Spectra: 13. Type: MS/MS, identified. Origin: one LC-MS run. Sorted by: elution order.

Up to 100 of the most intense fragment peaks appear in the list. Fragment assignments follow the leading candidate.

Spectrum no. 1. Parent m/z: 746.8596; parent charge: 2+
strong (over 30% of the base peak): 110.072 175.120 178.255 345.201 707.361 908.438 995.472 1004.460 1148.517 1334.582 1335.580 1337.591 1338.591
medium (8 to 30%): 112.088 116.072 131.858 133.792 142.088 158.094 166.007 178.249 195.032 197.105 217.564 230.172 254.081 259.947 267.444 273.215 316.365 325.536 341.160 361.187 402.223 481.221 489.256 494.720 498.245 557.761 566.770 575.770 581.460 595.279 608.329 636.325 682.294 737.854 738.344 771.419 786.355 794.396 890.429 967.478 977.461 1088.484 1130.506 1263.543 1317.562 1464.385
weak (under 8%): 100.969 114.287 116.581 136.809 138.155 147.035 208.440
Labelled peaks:
* 175.12 = y1 +R
* 361.19 = y3 +GE
* 498.25 = y4 +H
* 786.36 = y7 +SNS
* 1004.46 = y9 +FA
* 1148.52 = y11 +GS
* 345.20 = b1 +(tmt)-D
* 402.22 = b2 +G
* 489.26 = b3 +S
* 636.33 = b4 +F
* 707.36 = b5 +A
* 794.40 = b6 +S
* 908.44 = b7 +N
* 995.47 = b8 +S
* 566.77 = b9^2+ +H
* 595.28 = b10^2+ +G
* 158.09 = y1-NH3
* 481.22 = y4-NH3
* 682.29 = y6-NH3
* 341.16 = y6-H2O^2+
* 1130.51 = y11-H2O
* 890.43 = b7-H2O
* 977.46 = b8-H2O
* 557.76 = b9-H2O^2+
* 608.33 = a4
* 967.48 = a8
* 737.85 = prec-H2O^2+
* 738.34 = prec-NH3^2+
* 110.07 = Imm-H
* 112.09 = Imm-R-NH3
* 230.17 = tag ion
Peptide: (tmt)-DGSFASNSHGER (confidence 99%)
Modified residues: a TMT 6/10/11-plex tag on the N-terminus | Chemical formula: C58[13C]4H94N19[15N]O23 | Calculated monoisotopic mass: 1491.6905 Da | Precursor mass error: +9.5 ppm | Bonds covered: 11 of 11 | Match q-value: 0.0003 | From protein: Transcriptional regulator, XRE family (Dhaf_0945, B8FYC1) | Measured neutral mass: 1491.705 Da

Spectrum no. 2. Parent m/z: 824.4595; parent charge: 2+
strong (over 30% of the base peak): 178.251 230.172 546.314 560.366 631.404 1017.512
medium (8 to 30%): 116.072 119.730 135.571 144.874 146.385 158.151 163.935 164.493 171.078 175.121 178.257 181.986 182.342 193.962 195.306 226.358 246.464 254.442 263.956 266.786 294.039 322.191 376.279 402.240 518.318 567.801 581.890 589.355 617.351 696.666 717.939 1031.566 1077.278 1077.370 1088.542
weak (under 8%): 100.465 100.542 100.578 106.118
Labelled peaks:
* 376.28 = y1 +K(tmt)
* 560.37 = y3 +PS
* 631.40 = y4 +A
* 1031.57 = y8
* 546.31 = b4
* 617.35 = b5 +A
* 1017.51 = b9
* 1088.54 = b10 +A
* 518.32 = a4
* 589.36 = a5
* 230.17 = tag ion
Peptide: (tmt)-TGGTAPSTDAPSK(tmt) (confidence 90%)
Modified residues: a TMT 6/10/11-plex tag on the N-terminus and a TMT 6/10/11-plex tag on K13 | Chemical formula: C64[13C]8H120N16[15N]2O25 | Calculated monoisotopic mass: 1646.8881 Da | Precursor mass error: +9.9 ppm | Bonds covered: 5 of 12 | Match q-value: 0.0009 | From protein: S-layer domain protein (Dhaf_0491, B8FU09) | Measured neutral mass: 1646.904 Da

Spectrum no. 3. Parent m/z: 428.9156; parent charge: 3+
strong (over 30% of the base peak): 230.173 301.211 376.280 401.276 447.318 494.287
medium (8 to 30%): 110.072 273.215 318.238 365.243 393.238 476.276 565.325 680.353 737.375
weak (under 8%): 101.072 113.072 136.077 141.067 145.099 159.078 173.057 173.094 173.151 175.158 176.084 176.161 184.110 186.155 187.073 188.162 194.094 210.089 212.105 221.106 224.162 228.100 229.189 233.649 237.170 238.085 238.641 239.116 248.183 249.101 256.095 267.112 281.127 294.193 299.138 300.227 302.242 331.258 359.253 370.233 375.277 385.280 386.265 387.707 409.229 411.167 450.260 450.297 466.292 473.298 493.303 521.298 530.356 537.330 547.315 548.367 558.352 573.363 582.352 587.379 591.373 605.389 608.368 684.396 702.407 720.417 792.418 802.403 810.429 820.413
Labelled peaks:
* 376.28 = y1 +K(tmt)
* 447.32 = y2 +A
* 224.16 = y2^2+
* 548.37 = y3 +T
* 605.39 = y4 +G
* 720.42 = y5 +D
* 393.24 = b1 +(tmt)-Y
* 494.29 = b2 +T
* 565.33 = b3 +A
* 680.35 = b4 +D
* 737.38 = b5 +G
* 359.25 = y1-NH3
* 530.36 = y3-H2O
* 587.38 = y4-H2O
* 294.19 = y4-H2O^2+
* 702.41 = y5-H2O
* 476.28 = b2-H2O
* 547.32 = b3-H2O
* 820.41 = b6-H2O
* 365.24 = a1
* 466.29 = a2
* 537.33 = a3
* 141.07 = GT-H2O internal
* 145.10 = TA-CO internal
* 159.08 = GT internal
* 173.06 = DG internal
* 173.09 = TA internal
* 187.07 = AD internal
* 136.08 = Imm-Y
* 230.17 = tag ion
Peptide: (tmt)-YTADGTAK(tmt) (confidence 99%)
Modified residues: a TMT 6/10/11-plex tag on the N-terminus and a TMT 6/10/11-plex tag on K8 | Chemical formula: C51[13C]8H95N11[15N]2O18 | Calculated monoisotopic mass: 1283.7127 Da | Precursor mass error: +9.5 ppm | Bonds covered: 7 of 7 | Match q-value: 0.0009 | From protein: Putative cell wall binding repeat 2-containing protein (Dhaf_4483, B8FWI6) | Measured neutral mass: 1283.725 Da

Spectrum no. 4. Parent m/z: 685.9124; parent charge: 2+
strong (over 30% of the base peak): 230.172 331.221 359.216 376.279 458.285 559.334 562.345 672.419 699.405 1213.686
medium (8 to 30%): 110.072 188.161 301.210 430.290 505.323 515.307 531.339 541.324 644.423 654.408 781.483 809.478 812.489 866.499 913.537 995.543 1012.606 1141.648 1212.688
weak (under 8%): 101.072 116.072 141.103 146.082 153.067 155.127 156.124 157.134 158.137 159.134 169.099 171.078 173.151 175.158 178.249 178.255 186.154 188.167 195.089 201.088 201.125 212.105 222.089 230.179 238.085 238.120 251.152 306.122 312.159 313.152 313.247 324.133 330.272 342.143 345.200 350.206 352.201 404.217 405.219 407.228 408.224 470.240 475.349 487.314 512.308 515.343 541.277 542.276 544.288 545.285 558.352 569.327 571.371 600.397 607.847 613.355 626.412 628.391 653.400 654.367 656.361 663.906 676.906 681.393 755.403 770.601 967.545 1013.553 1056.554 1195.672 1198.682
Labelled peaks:
* 376.28 = y1 +K(tmt)
* 505.32 = y2 +E
* 562.35 = y3 +G
* 699.41 = y4 +H
* 350.21 = y4^2+
* 812.49 = y5 +I
* 913.54 = y6 +T
* 1012.61 = y7 +V
* 359.22 = b1 +(tmt)-E
* 458.29 = b2 +V
* 559.33 = b3 +T
* 672.42 = b4 +I
* 809.48 = b5 +H
* 866.50 = b6 +G
* 995.54 = b7 +E
* 487.31 = y2-H2O
* 681.39 = y4-H2O
* 541.32 = b3-H2O
* 654.41 = b4-H2O
* 331.22 = a1
* 430.29 = a2
* 531.34 = a3
* 644.42 = a4
* 781.48 = a5
* 967.55 = a7
* 676.91 = prec-H2O^2+
* 195.09 = HG internal
* 201.13 = VT internal
* 251.15 = IH internal
* 306.12 = HGE-H2O internal
* 324.13 = HGE internal
* 352.20 = TIH internal
* 110.07 = Imm-H
* 230.17 = tag ion
Peptide: (tmt)-EVTIHGEK(tmt) (confidence 99%)
Modified residues: a TMT 6/10/11-plex tag on the N-terminus and a TMT 6/10/11-plex tag on K8 | Chemical formula: C55[13C]8H105N13[15N]2O18 | Calculated monoisotopic mass: 1369.7971 Da | Precursor mass error: +9.6 ppm | Bonds covered: 7 of 7 | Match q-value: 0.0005 | From protein: Beta-lactamase domain protein (Dhaf_2788, B8FX93) | Measured neutral mass: 1369.810 Da

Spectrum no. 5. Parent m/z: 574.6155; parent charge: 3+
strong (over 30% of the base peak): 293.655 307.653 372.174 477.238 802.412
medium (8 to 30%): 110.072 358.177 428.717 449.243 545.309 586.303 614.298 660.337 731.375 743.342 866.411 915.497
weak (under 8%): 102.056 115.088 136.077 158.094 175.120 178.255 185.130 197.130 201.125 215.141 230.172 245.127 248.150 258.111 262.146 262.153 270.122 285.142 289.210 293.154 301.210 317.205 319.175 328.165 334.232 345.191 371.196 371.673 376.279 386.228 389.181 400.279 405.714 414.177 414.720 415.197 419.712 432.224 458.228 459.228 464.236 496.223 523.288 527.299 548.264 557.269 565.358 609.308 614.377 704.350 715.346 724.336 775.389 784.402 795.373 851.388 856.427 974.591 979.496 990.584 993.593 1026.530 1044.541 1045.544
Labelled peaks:
* 175.12 = y1 +R
* 262.15 = y2 +S
* 496.22 = y4 +SM(ox)
* 609.31 = y5 +L
* 724.34 = y6 +D
* 795.37 = y7 +A
* 866.41 = y8 +A
* 979.50 = y9 +I
* 317.21 = b1 +(tmt)-S
* 477.24 = b2 +C(cam)
* 614.30 = b3 +H
* 307.65 = b3^2+
* 743.34 = b4 +E
* 372.17 = b4^2+
* 856.43 = b5 +I
* 428.72 = b5^2+
* 464.24 = b6^2+ +A
* 557.27 = b8^2+ +AD
* 158.09 = y1-NH3
* 245.13 = y2-NH3
* 345.19 = y3-CH4SO
* 432.22 = y4-CH4SO
* 545.31 = y5-CH4SO
* 660.34 = y6-CH4SO
* 731.38 = y7-CH4SO
* 389.18 = y7-H2O^2+
* 802.41 = y8-CH4SO
* 915.50 = y9-CH4SO
* 1044.54 = y10-CH4SO
* 459.23 = b2-H2O
* 419.71 = b5-H2O^2+
* 548.26 = b8-H2O^2+
* 289.21 = a1
* 449.24 = a2
* 586.30 = a3
* 715.35 = a4
* 185.13 = IA internal
* 201.13 = LS internal
* 258.11 = AAD internal
* 371.20 = IAAD internal
* 102.06 = Imm-E
* 110.07 = Imm-H
* 230.17 = tag ion
* 1045.54 = y10-CH4SO M+1
Peptide: (tmt)-SC(cam)HEIAADLSM(ox)SR (confidence 99%)
Modified residues: a TMT 6/10/11-plex tag on the N-terminus, carbamidomethylation on C2 and oxidation on M11 | Chemical formula: C66[13C]4H117N20[15N]O25S2 | Calculated monoisotopic mass: 1720.8075 Da | Precursor mass error: +9.9 ppm | Bonds covered: 11 of 12 | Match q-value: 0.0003 | From protein: Transcriptional regulatory protein (Dhaf_1239, B8G181) | Measured neutral mass: 1720.825 Da

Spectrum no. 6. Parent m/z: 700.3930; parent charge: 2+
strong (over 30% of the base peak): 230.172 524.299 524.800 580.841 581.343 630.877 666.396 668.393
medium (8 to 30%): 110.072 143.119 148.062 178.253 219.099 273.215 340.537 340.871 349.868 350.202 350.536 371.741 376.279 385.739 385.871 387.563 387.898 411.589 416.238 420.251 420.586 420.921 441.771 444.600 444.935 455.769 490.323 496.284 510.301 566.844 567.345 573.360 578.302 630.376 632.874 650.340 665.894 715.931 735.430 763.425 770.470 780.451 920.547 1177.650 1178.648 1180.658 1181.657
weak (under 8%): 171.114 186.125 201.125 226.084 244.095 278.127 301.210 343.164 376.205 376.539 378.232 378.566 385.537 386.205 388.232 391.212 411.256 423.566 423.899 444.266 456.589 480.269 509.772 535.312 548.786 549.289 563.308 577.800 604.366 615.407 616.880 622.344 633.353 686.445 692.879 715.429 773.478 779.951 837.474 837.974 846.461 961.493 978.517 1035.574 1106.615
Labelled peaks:
* 376.28 = y1 +K(tmt)
* 490.32 = y2 +N
* 837.47 = y5 +SLM(ox)
* 301.21 = b1 +(tmt)-A
* 416.24 = b2 +D
* 563.31 = b3 +F
* 650.34 = b4 +S
* 763.43 = b5 +L
* 573.36 = y3-CH4SO
* 686.45 = y4-CH4SO
* 773.48 = y5-CH4SO
* 920.55 = y6-CH4SO
* 1035.57 = y7-CH4SO
* 846.46 = b6-CH4SO
* 273.22 = a1
* 535.31 = a3
* 622.34 = a4
* 735.43 = a5
* 668.39 = prec-CH4SO^2+
* 230.17 = tag ion
Peptide: (tmt)-ADFSLM(ox)NK(tmt) (confidence 90%)
Modified residues: a TMT 6/10/11-plex tag on the N-terminus, oxidation on M6 and a TMT 6/10/11-plex tag on K8 | Chemical formula: C56[13C]8H104N12[15N]2O18S | Calculated monoisotopic mass: 1398.7583 Da | Precursor mass error: +9.4 ppm | Bonds covered: 7 of 7 | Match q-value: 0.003 | From protein: Proteinase inhibitor I4 serpin (Dhaf_0296, B8G0U4) | Measured neutral mass: 1398.771 Da

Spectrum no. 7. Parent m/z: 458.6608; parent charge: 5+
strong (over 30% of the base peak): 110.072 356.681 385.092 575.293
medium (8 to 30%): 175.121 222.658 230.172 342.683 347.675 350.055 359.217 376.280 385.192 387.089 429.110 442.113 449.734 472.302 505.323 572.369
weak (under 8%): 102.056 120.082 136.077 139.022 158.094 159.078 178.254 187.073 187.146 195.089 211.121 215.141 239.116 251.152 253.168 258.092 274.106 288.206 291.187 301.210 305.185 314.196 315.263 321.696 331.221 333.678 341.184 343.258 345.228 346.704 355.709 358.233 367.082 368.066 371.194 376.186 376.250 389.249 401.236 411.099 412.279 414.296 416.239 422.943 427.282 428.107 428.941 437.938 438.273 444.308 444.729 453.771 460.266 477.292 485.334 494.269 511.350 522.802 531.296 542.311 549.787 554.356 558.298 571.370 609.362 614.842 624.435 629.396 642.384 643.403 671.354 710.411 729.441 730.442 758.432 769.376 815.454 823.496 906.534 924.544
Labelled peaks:
* 175.12 = y1 +R
* 331.22 = y2 +R
* 444.31 = y3 +L
* 222.66 = y3^2+
* 401.24 = y6^2+ +LED
* 494.27 = y8^2+ +GE
* 558.30 = y9^2+ +Q
* 614.84 = y10^2+ +L
* 359.22 = b1 +(tmt)-E
* 472.30 = b2 +L
* 609.36 = b3 +H
* 305.19 = b3^2+
* 710.41 = b4 +T
* 355.71 = b4^2+
* 823.50 = b5 +I
* 924.54 = b6 +T
* 158.09 = y1-NH3
* 314.20 = y2-NH3
* 427.28 = y3-NH3
* 542.31 = y4-NH3
* 671.35 = y5-NH3
* 549.79 = y9-NH3^2+
* 346.70 = b4-H2O^2+
* 906.53 = b6-H2O
* 453.77 = b6-H2O^2+
* 102.06 = Imm-E
* 110.07 = Imm-H
* 230.17 = tag ion
Peptide: (tmt)-ELHTITHLQGELEDLRR (confidence 99%)
Modified residues: a TMT 6/10/11-plex tag on the N-terminus | Chemical formula: C96[13C]4H166N29[15N]O31 | Calculated monoisotopic mass: 2288.2440 Da | Precursor mass error: +10.3 ppm | Bonds covered: 13 of 16 | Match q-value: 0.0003 | From protein: DNA repair protein RecN (Dhaf_3483, B8FQ40) | Measured neutral mass: 2288.268 Da

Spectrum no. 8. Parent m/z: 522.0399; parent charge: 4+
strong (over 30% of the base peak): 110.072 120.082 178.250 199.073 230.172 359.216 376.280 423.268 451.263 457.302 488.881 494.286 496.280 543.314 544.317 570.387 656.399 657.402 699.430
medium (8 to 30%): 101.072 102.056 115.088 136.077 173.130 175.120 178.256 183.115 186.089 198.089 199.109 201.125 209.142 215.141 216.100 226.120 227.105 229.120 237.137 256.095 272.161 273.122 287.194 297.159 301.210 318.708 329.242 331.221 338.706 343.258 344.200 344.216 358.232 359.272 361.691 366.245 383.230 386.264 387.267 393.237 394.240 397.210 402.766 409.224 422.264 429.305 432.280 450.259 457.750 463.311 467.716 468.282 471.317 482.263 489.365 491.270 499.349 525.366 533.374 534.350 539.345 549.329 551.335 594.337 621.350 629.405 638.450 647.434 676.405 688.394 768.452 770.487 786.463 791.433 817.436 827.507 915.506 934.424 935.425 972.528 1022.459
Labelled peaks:
* 376.28 = y1 +K(tmt)
* 539.35 = y2 +Y
* 676.41 = y3 +H
* 338.71 = y3^2+
* 791.43 = y4 +D
* 359.22 = b1 +(tmt)-E
* 496.28 = b2 +H
* 361.69 = b4^2+ +PE
* 397.21 = b5^2+ +A
* 482.26 = b7^2+ +VA
* 331.22 = a1
* 468.28 = a2
* 102.06 = Imm-E
* 110.07 = Imm-H
* 120.08 = Imm-F
* 136.08 = Imm-Y
* 230.17 = tag ion
Peptide: (tmt)-EHPEAVAAFLDHYK(tmt) (confidence 99%)
Modified residues: a TMT 6/10/11-plex tag on the N-terminus and a TMT 6/10/11-plex tag on K14 | Chemical formula: C91[13C]8H147N21[15N]2O26 | Calculated monoisotopic mass: 2084.1097 Da | Precursor mass error: +10.0 ppm | Bonds covered: 9 of 13 | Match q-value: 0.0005 | From protein: Uncharacterized protein (Dhaf_2612, B8FVC9) | Measured neutral mass: 2084.130 Da

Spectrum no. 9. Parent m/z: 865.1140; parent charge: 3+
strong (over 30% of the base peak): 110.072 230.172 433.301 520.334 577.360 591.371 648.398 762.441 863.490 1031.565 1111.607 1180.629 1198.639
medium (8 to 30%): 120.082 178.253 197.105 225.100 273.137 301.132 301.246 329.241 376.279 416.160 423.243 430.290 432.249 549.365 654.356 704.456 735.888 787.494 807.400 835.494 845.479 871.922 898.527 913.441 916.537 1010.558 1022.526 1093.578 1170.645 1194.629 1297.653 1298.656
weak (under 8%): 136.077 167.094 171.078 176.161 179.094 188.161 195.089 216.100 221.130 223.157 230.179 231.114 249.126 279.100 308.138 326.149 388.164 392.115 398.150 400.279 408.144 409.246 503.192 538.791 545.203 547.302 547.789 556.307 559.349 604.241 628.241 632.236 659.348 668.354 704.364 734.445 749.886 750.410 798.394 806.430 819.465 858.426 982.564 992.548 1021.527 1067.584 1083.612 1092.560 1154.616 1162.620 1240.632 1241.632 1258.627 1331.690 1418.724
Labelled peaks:
* 376.28 = y1 +K(tmt)
* 433.30 = y2 +G
* 520.33 = y3 +S
* 591.37 = y4 +A
* 704.46 = y5 +I
* 1258.63 = y9
* 329.24 = b1 +(tmt)-V
* 430.29 = b2 +T
* 577.36 = b3 +F
* 648.40 = b4 +A
* 762.44 = b5 +N
* 863.49 = b6 +T
* 1010.56 = b7 +F
* 1111.61 = b8 +T
* 1198.64 = b9 +S
* 668.35 = b10^2+ +H
* 749.89 = b11^2+ +Y
* 807.40 = b12^2+ +D
* 871.92 = b13^2+ +E
* 787.49 = y6-CH4SO
* 916.54 = y7-CH4SO
* 1031.57 = y8-CH4SO
* 1194.63 = y9-CH4SO
* 1331.69 = y10-CH4SO
* 1418.72 = y11-CH4SO
* 559.35 = b3-H2O
* 845.48 = b6-H2O
* 992.55 = b7-H2O
* 1180.63 = b9-H2O
* 659.35 = b10-H2O^2+
* 798.39 = b12-H2O^2+
* 301.25 = a1
* 549.37 = a3
* 734.45 = a5
* 835.49 = a6
* 982.56 = a7
* 1083.61 = a8
* 1170.65 = a9
* 197.11 = SH-CO internal
* 216.10 = NT internal
* 221.13 = TF-CO internal
* 225.10 = SH internal
* 231.11 = TF-H2O internal
* 249.13 = TF internal
* 273.14 = HY-CO internal
* 279.10 = YD internal
* 301.13 = HY internal
* 308.14 = TSH-H2O internal
* 326.15 = TSH internal
* 388.16 = SHY internal
* 392.12 = DEM(ox) internal
* 408.14 = YDE internal
* 416.16 = HYD internal
* 503.19 = SHYD internal
* 545.20 = HYDE internal
* 110.07 = Imm-H
* 120.08 = Imm-F
* 136.08 = Imm-Y
* 230.17 = tag ion
Peptide: (tmt)-VTFANTFTSHYDEM(ox)IASGK(tmt) (confidence 99%)
Modified residues: a TMT 6/10/11-plex tag on the N-terminus, oxidation on M14 and a TMT 6/10/11-plex tag on K19 | Chemical formula: C110[13C]8H179N25[15N]2O36S | Calculated monoisotopic mass: 2592.2936 Da | Precursor mass error: +10.2 ppm | Bonds covered: 18 of 18 | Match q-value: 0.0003 | From protein: Metalloenzyme domain protein (Dhaf_0228, B8G0M7) | Measured neutral mass: 2592.320 Da

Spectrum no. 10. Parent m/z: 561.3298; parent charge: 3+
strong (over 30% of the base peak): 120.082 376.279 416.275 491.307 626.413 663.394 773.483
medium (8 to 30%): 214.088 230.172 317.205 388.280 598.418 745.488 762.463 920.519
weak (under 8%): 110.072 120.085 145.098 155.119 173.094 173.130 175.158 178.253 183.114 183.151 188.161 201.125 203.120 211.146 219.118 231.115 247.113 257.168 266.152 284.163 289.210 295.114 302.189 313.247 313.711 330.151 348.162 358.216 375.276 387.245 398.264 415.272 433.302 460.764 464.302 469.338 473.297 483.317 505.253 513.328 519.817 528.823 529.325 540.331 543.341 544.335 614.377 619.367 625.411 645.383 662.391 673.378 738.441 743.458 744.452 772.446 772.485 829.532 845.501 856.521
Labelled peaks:
* 376.28 = y1 +K(tmt)
* 491.31 = y2 +D
* 663.39 = y4 +TA
* 762.46 = y5 +V
* 317.21 = b1 +(tmt)-S
* 416.28 = b2 +V
* 513.33 = b3 +P
* 626.41 = b4 +L
* 773.48 = b5 +F
* 920.52 = b6 +M(ox)
* 473.30 = y2-H2O
* 544.34 = y3-H2O
* 645.38 = y4-H2O
* 744.45 = y5-H2O
* 845.50 = y6-CH4SO
* 398.26 = b2-H2O
* 856.52 = b6-CH4SO
* 289.21 = a1
* 388.28 = a2
* 598.42 = a4
* 745.49 = a5
* 145.10 = TA-CO internal
* 173.09 = TA internal
* 173.13 = VT-CO internal
* 183.11 = VT-H2O internal
* 183.15 = PL-CO internal
* 201.13 = VT internal
* 211.15 = PL internal
* 219.12 = M(ox)V-CO internal
* 247.11 = M(ox)V internal
* 295.11 = FM(ox) internal
* 330.15 = M(ox)VT-H2O internal
* 348.16 = M(ox)VT internal
* 358.22 = PLF internal
* 505.25 = PLFM(ox) internal
* 120.08 = Imm-F
* 230.17 = tag ion
Peptide: (tmt)-SVPLFM(ox)VTADK(tmt) (confidence 99%)
Modified residues: a TMT 6/10/11-plex tag on the N-terminus, oxidation on M6 and a TMT 6/10/11-plex tag on K11 | Chemical formula: C71[13C]8H130N14[15N]2O21S | Calculated monoisotopic mass: 1680.9526 Da | Precursor mass error: +8.9 ppm | Bonds covered: 9 of 10 | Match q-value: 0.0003 | From protein: Methyltransferase type 11 (Dhaf_0334, B8G0Y2) | Measured neutral mass: 1680.968 Da

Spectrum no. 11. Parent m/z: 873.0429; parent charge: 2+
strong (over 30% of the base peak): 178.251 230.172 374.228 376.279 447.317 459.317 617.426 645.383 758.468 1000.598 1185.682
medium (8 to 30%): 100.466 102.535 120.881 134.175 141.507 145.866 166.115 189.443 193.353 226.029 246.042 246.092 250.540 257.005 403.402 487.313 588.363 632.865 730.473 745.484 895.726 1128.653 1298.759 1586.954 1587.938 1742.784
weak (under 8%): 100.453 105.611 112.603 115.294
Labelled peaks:
* 376.28 = y1 +K(tmt)
* 447.32 = y2 +A
* 617.43 = y4 +GI
* 745.48 = y5 +Q
* 374.23 = b2 +(tmt)-GS
* 487.31 = b3 +L
* 588.36 = b4 +T
* 645.38 = b5 +G
* 758.47 = b6 +L
* 1000.60 = b8 +LE
* 1128.65 = b9 +Q
* 1185.68 = b10 +G
* 1298.76 = b11 +I
* 459.32 = a3
* 730.47 = a6
* 230.17 = tag ion
Peptide: (tmt)-GSLTGLLEQGIAK(tmt) (confidence 99%)
Modified residues: a TMT 6/10/11-plex tag on the N-terminus and a TMT 6/10/11-plex tag on K13 | Chemical formula: C72[13C]8H139N17[15N]2O23 | Calculated monoisotopic mass: 1744.0500 Da | Precursor mass error: +12.2 ppm | Bonds covered: 10 of 12 | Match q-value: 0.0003 | From protein: Endoribonuclease YbeY (ybeY, B8FUL3) | Measured neutral mass: 1744.071 Da

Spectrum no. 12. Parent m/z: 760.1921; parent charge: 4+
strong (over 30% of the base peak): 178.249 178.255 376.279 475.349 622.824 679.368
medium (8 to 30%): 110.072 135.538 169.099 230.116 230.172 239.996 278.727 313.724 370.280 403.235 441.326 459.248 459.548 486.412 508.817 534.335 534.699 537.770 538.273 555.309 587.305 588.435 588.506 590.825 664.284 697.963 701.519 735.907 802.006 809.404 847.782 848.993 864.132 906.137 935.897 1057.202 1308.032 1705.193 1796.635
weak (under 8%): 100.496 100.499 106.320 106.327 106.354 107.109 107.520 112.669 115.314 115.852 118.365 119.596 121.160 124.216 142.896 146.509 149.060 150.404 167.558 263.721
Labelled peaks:
* 376.28 = y1 +K(tmt)
* 475.35 = y2 +V
* 588.44 = y3 +I
* 701.52 = y4 +L
* 537.77 = b7^2+
* 587.31 = b8^2+ +V
* 622.82 = b9^2+ +A
* 679.37 = b10^2+ +I
* 735.91 = b11^2+ +L
* 230.12 = AAS internal
* 110.07 = Imm-H
* 230.17 = tag ion
* 538.27 = b7^2+ M+1
Peptide: (tmt)-AFVM(ox)NHEVAILVPSPAASQELIVK(tmt) (confidence 90%)
Modified residues: a TMT 6/10/11-plex tag on the N-terminus, oxidation on M4 and a TMT 6/10/11-plex tag on K24 | Chemical formula: C133[13C]8H231N31[15N]2O38S | Calculated monoisotopic mass: 3036.7088 Da | Precursor mass error: +10.0 ppm | Bonds covered: 9 of 23 | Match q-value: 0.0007 | From protein: phospholipase D (Dhaf_2987, B8FYT7) | Measured neutral mass: 3036.739 Da

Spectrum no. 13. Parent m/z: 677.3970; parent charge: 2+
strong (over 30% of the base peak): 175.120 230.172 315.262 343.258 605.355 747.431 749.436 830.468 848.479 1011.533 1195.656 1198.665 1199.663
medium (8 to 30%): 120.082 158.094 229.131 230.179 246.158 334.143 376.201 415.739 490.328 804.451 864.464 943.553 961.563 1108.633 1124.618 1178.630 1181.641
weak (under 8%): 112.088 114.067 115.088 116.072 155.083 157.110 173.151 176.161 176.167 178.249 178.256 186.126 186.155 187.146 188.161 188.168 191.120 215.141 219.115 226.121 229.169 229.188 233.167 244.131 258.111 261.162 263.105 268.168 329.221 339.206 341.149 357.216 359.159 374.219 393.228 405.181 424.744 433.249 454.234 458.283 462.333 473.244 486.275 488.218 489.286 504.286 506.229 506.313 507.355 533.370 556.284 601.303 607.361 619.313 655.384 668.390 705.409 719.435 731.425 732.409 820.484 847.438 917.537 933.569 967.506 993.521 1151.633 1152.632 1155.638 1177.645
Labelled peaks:
* 175.12 = y1 +R
* 246.16 = y2 +A
* 393.23 = y3 +F
* 506.31 = y4 +L
* 607.36 = y5 +T
* 749.44 = y7 +AA
* 864.46 = y8 +D
* 1011.53 = y9 +F
* 343.26 = b1 +(tmt)-I
* 490.33 = b2 +F
* 605.36 = b3 +D
* 747.43 = b5 +AA
* 848.48 = b6 +T
* 961.56 = b7 +L
* 1108.63 = b8 +F
* 157.11 = y1-H2O
* 158.09 = y1-NH3
* 229.13 = y2-NH3
* 376.20 = y3-NH3
* 489.29 = y4-NH3
* 731.43 = y7-H2O
* 732.41 = y7-NH3
* 847.44 = y8-NH3
* 993.52 = y9-H2O
* 830.47 = b6-H2O
* 943.55 = b7-H2O
* 315.26 = a1
* 462.33 = a2
* 719.44 = a5
* 820.48 = a6
* 933.57 = a7
* 668.39 = prec-H2O^2+
* 187.15 = TL-CO internal
* 191.12 = FA-CO internal
* 215.14 = TL internal
* 219.12 = FA internal
* 226.12 = AAT-H2O internal
* 233.17 = LF-CO internal
* 244.13 = AAT internal
* 258.11 = DAA internal
* 261.16 = LF internal
* 263.11 = FD internal
* 334.14 = FDA internal
* 357.22 = AATL internal
* 359.16 = DAAT internal
* 405.18 = FDAA internal
* 433.25 = ATLF internal
* 112.09 = Imm-R-NH3
* 120.08 = Imm-F
* 230.17 = tag ion
Peptide: (tmt)-IFDAATLFAR (confidence 99%)
Modified residues: a TMT 6/10/11-plex tag on the N-terminus | Chemical formula: C61[13C]4H101N14[15N]O16 | Calculated monoisotopic mass: 1352.7655 Da | Precursor mass error: +10.3 ppm | Bonds covered: 8 of 9 | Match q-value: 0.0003 | From protein: tryptophan synthase (Dhaf_0861, B8FX38) | Measured neutral mass: 1352.779 Da

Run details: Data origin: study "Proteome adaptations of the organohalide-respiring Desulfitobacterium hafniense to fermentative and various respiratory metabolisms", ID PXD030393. The sample was taken from Desulfitobacterium hafniense DCB-2. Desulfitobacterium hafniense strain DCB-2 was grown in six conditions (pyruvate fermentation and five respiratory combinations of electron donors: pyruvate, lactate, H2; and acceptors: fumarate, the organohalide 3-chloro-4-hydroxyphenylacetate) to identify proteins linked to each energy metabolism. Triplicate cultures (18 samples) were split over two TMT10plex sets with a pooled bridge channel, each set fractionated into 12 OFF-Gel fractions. Conditions of this sample: strain: DCB-2; material: cells; extract: OFF-Gel peptide fraction; fraction: 05. Cleavage enzyme: trypsin. Spectra were acquired by HCD fragmentation; the instrument was Orbitrap Fusion Lumos.